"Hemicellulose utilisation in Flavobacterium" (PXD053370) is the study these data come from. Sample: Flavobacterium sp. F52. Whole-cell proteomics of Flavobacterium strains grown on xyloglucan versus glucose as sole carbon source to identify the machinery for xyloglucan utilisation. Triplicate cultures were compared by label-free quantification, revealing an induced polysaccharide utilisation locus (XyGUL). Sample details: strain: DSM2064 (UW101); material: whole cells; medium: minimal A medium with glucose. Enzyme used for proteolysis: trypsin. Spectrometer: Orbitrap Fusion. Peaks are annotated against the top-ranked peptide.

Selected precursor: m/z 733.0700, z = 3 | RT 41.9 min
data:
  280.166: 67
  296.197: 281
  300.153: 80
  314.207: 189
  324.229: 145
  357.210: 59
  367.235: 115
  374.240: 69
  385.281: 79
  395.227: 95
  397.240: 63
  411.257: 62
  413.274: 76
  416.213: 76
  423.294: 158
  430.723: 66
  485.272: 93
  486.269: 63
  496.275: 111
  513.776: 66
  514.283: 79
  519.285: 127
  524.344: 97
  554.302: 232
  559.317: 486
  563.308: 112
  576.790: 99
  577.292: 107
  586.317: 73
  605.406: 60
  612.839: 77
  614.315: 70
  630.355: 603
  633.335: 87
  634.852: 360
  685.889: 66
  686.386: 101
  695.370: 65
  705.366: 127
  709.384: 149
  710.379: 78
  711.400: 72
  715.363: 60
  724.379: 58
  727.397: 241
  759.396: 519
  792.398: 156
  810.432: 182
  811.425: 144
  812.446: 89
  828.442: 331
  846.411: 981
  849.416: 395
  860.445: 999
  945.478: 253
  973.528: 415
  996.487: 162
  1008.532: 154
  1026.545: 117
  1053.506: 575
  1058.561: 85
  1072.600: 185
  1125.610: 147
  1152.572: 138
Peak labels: 280.166 (y_5(2+)), 300.153 (b_3), 357.210 (y_3-17), 374.240 (y_3), 395.227 (b_4-18), 397.240 (int. PTVV), 416.213 (int. TNVT), 430.723 (y_8(2+)), 485.272 (y_4-17), 496.275 (b_5-18), 514.283 (b_5), 559.317 (y_5), 630.355 (y_6), 709.384 (b_7-18), 710.379 (b_7-17), 727.397 (b_7), 759.396 (y_7), 810.432 (b_8-18), 811.425 (b_8-17), 828.442 (b_8), 860.445 (y_8), 973.528 (y_9), 1008.532 (b_10-18), 1026.545 (b_10), 1072.600 (y_10), 1125.610 (b_11)
Proposed peptide: EIGITNVTPTVVLTEAGQNLK 99%
Modifications: none
Monoisotopic mass: 2196.2002 Da
Precursor error: -5.5 ppm
Intensity explained: 48%
Neutral mass: 2196.188 Da
Another precursor seems to contribute: ISLVGFGSWSVSAR, 2+, precursor 733.39. Ions: 314.207 (b_3), 413.274 (b_4), 519.285 (y_5), 705.366 (y_6), 792.398 (y_7), 849.416 (y_8), 996.487 (y_9), 1053.506 (y_10), 1152.572 (y_11)